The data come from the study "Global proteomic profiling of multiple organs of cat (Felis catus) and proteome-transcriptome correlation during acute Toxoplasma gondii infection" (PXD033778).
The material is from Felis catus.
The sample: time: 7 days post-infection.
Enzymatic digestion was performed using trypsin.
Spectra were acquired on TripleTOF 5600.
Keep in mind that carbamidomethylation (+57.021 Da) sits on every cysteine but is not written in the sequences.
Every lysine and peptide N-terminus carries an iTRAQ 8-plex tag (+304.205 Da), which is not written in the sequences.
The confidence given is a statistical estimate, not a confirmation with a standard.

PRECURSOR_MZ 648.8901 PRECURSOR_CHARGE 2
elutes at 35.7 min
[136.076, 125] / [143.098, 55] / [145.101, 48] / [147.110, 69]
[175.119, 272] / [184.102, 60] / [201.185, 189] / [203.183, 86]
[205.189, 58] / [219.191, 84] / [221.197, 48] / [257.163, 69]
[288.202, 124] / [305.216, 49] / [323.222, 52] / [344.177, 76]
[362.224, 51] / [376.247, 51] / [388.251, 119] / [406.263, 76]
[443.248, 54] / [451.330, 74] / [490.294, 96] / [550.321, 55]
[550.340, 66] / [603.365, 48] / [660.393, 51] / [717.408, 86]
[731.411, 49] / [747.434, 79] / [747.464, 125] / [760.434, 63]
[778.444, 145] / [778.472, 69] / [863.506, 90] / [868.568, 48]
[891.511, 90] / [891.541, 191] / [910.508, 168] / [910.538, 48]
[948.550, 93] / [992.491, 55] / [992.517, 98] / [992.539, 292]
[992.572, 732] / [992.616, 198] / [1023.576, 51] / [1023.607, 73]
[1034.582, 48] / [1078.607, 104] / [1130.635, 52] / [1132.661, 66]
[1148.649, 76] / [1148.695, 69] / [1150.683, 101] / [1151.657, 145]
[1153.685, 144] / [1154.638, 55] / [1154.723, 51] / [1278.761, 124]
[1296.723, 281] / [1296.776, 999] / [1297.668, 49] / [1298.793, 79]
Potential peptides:
1) TLEVYLVR | 0.99
Modifications: only the fixed ones | Chemical formula: C53[13C]7H101N14[15N]O16 | Calculated monoisotopic mass: 1295.7756 Da | Backbone bonds with an ion: 6 of 7 | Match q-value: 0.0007 | Organism: Felis catus
Identified fragments:
[136.076, 125] [imm(Y)] / [143.098, 55] [none] / [145.101, 48] [none] / [147.110, 69] [none]
[175.119, 272] [y1] / [184.102, 60] [none] / [201.185, 189] [none] / [203.183, 86] [none]
[205.189, 58] [none] / [219.191, 84] [none] / [221.197, 48] [none] / [257.163, 69] [y2-NH3]
[288.202, 124] [none] / [305.216, 49] [tag ion] / [323.222, 52] [none] / [344.177, 76] [none]
[362.224, 51] [none] / [376.247, 51] [none] / [388.251, 119] [none] / [406.263, 76] [b1]
[443.248, 54] [none] / [451.330, 74] [none] / [490.294, 96] [none] / [550.321, 55] [none]
[550.340, 66] [y4] / [603.365, 48] [none] / [660.393, 51] [none] / [717.408, 86] [none]
[731.411, 49] [none] / [747.434, 79] [none] / [747.464, 125] [b4] / [760.434, 63] [y6-H2O]
[778.444, 145] [y6] / [778.472, 69] [none] / [863.506, 90] [none] / [868.568, 48] [none]
[891.511, 90] [none] / [891.541, 191] [y7] / [910.508, 168] [b5] / [910.538, 48] [none]
[948.550, 93] [none] / [992.491, 55] [none] / [992.517, 98] [none] / [992.539, 292] [none]
[992.572, 732] [none] / [992.616, 198] [none] / [1023.576, 51] [none] / [1023.607, 73] [b6]
[1034.582, 48] [none] / [1078.607, 104] [none] / [1130.635, 52] [none] / [1132.661, 66] [none]
[1148.649, 76] [none] / [1148.695, 69] [none] / [1150.683, 101] [none] / [1151.657, 145] [none]
[1153.685, 144] [none] / [1154.638, 55] [none] / [1154.723, 51] [none] / [1278.761, 124] [none]
[1296.723, 281] [none] / [1296.776, 999] [none] / [1297.668, 49] [none] / [1298.793, 79] [none]